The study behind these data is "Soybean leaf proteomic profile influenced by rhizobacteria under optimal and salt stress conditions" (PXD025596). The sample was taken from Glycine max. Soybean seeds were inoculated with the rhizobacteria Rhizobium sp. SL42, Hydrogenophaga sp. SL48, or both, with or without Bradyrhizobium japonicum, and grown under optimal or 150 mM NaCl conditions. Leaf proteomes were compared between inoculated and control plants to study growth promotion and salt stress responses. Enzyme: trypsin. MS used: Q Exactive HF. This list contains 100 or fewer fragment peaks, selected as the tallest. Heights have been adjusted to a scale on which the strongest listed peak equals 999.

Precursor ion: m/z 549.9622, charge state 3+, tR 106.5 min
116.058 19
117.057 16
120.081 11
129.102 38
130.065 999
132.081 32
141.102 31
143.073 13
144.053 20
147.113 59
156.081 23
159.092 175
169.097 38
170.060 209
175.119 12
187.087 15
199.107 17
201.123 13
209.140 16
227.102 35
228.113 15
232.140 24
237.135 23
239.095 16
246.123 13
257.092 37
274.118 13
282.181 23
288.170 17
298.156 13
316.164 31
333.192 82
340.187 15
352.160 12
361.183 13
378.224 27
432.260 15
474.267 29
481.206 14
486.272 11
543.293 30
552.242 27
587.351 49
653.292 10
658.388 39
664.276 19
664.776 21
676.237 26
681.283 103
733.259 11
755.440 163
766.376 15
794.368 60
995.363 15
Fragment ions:
175.119,y1 +R
232.140,y2 +G
361.183,y3 +E
474.267,y4 +L
587.351,y5 +L
658.388,y6 +A
755.440,y7 +P
378.224,y7^2
237.135,b2 +HV
352.160,b3 +D
481.206,b4 +E
552.242,b5 +A
681.283,b6 +E
794.368,b7 +L
209.140,a2
653.292,a6
766.376,a7
282.181,int. PAL
Match: HVDEAELVPALLEGR 0.99
PTMs: none | Elemental formula: C72H118N20O24 | Monoisotopic mass: 1646.8628 Da | Matched intensity: 23% | Bond coverage: 13 of 14 | Observed mass: 1646.865 Da